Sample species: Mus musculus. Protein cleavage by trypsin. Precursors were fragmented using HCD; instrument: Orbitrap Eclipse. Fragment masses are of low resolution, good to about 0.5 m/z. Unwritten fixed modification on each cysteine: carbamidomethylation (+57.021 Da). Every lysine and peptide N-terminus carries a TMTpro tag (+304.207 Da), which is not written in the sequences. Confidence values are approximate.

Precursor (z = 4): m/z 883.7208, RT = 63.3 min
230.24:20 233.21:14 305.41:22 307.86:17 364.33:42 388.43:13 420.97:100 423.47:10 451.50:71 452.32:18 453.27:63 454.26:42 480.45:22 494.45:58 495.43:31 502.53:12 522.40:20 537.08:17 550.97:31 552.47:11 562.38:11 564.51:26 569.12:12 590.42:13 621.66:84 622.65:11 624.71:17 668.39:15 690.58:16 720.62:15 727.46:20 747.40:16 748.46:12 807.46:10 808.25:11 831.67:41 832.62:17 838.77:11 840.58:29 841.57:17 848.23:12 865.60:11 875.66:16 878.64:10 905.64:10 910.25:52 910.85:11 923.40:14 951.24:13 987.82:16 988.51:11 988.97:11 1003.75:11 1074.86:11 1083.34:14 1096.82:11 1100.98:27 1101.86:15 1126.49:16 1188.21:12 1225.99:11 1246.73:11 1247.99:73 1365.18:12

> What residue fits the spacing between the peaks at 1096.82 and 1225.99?
Gap of 129.17 observed, consistent with residue mass 129.04 for glutamate (E).

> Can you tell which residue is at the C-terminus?
That is lysine (K).

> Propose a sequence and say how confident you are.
{"HGDLLFLFPSSLAGPSSEM[Oxidation]ETSTSVGLK": "confident"}

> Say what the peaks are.
420.97 → b5²⁺
621.66 → y3
1247.99 → b8
451.50 → y1
494.45 → b6²⁺
364.33 → b4²⁺
550.97 → b7²⁺
840.58 → b5
1100.98 → b7
564.51 → y2
727.46 → b4
452.32 → y1 isotope
307.86 → b3²⁺
841.57 → b5 isotope
624.71 → b8²⁺
987.82 → b6
1101.86 → b7 isotope
720.62 → y4
951.24 → y16²⁺
622.65 → y3 isotope
838.77 → y13²⁺
1096.82 → y8
1225.99 → y9

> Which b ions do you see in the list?
b3, b4, b5, b6, b7 and b8.

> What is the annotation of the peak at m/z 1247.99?
The peak at m/z 1247.99 belongs to b8, i.e. the first 8 residues (HGDLLFLF), charge 1+.

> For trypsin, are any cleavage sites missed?
None.

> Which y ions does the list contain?
y1, y2, y3, y4, y8, y9, y13 and y16.